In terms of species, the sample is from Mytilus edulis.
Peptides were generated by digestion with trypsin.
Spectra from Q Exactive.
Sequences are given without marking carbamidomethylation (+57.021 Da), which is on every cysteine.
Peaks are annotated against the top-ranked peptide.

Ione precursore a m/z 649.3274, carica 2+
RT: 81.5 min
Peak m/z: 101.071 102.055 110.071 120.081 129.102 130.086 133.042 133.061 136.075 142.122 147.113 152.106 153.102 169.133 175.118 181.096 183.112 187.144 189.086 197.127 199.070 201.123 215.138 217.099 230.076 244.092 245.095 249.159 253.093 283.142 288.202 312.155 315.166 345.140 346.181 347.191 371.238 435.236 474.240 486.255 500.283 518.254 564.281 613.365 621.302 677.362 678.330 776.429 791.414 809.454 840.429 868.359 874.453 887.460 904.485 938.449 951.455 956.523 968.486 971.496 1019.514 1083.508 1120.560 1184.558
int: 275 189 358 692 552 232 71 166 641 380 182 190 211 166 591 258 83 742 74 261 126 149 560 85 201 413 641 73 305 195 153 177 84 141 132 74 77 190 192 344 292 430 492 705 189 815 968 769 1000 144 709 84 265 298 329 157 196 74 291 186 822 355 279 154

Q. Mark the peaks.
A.
175.118  y1
288.202  y2
435.236  y3
564.281  y4
677.362  y5
840.429  y6
968.486  y7
1083.508  y8
1184.558  y9
215.138  b2
371.238  y3-CH4SO
500.283  y4-CH4SO
613.365  y5-CH4SO
776.429  y6-CH4SO
904.485  y7-CH4SO
951.455  y7-NH3
1019.514  y8-CH4SO
1120.560  y9-CH4SO
197.127  b2-H2O
312.155  b3-H2O
187.144  a2
345.140  int. TDQ
101.071  Q immonium
102.055  E immonium
136.075  Y immonium

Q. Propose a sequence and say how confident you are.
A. LTDQYLEM(+15.99)LR
How sure: 0.99

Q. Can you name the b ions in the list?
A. b2.

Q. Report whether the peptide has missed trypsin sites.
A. Missed sites: 0.